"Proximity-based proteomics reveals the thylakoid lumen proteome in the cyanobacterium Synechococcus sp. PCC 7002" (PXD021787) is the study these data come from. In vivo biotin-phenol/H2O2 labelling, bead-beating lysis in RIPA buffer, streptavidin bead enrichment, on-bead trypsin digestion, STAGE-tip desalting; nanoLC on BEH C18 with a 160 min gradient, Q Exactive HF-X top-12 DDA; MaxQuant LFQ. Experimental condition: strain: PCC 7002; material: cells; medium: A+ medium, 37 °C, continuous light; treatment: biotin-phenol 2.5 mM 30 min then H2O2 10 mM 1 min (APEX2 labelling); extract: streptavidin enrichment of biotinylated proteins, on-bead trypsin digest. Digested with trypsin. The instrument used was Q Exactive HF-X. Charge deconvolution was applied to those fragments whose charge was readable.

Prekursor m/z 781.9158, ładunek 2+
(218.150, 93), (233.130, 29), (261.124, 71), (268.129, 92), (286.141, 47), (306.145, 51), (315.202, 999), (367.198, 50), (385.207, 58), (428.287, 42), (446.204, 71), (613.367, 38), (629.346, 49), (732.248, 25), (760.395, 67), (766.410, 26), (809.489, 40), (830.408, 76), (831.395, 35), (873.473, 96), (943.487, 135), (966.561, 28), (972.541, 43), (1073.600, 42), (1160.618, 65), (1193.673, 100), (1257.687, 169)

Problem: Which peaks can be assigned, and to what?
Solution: y2 +AK (218.150), y3 +P (315.202), y4 +I (428.287), y6 +NA (613.367), y7 +M[Oxidation] (760.395), y10 +TVL (1073.600), y12 +PS (1257.687), y12++ (629.346), b3 +AAY (306.145), y8-CH4SO (809.489), int. YP-CO (233.130), int. YP (261.124), int. PST-H2O (268.129), int. PST (286.141), int. PSTV (385.207), int. LM[Oxidation]NA (446.204)

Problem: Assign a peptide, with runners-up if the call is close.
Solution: AAYPSTVLM[Oxidation]NAIPAK
Estimated confidence: 99%

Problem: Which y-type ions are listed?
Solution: y2, y3, y4, y6, y7, y10 and y12.